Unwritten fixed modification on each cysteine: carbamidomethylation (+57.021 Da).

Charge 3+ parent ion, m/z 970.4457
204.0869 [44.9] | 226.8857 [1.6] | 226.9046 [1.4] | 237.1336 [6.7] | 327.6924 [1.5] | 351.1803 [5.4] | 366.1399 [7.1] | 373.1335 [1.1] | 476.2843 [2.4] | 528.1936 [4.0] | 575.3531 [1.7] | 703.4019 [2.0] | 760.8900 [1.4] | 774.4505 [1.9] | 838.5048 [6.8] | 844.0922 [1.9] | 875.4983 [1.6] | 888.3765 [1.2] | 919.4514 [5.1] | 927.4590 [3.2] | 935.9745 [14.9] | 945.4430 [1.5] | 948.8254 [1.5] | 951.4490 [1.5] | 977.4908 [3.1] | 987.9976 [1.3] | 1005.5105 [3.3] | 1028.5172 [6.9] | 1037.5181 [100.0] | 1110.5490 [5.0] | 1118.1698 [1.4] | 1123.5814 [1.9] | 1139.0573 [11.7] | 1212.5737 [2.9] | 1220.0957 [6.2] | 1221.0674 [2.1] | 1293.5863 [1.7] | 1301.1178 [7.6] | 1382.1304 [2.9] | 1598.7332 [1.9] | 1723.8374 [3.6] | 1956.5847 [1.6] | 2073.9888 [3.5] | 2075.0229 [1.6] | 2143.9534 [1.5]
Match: VHNPSN(HexNAc2Hex3Fuc1)VTM(ox)TAQVTLSR
Confidence: good
Runners-up: none found
Calculated monoisotopic mass: 2908.3118 Da; Intensity explained: 78%; Backbone bonds with an ion: 7 of 16; Source protein: Uncharacterized protein (WBGene00104946, A0A8R1YFW3); Residues: 915-931; Organism: Pristionchus pacificus; Order not fixed by the main ion series: V1-H2, P4-V7, T8-M9, A11-Q12, T14-R17
Peak annotations:
204.09 → ox HexNAc
237.13 → b2
351.18 → b3
366.14 → ox HexHexNAc
476.28 → y4
528.19 → ox Hex2HexNAc
575.35 → y5
760.89 → y14++
774.45 → y7
875.50 → y8
935.97 → Y0++
1005.51 → y9-NH3
1037.52 → Y1++
1110.55 → Y1+Fuc++
1123.58 → y10
1139.06 → Y2++
1220.10 → Y3++
1301.12 → Y4++
1382.13 → Y5++

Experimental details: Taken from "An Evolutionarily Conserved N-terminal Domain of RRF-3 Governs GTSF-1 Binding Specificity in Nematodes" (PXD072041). The study's record names Caenorhabditis briggsae and Pristionchus pacificus. Recorded for this sample: material: whole animals (gravid adults); genotype: wild type; treatment: IgG control (rabbit IgG); time: adult; extract: immunoprecipitation. The enzyme used for digestion was trypsin. The measurements used Q Exactive Plus as the mass spectrometer and HCD for fragmentation.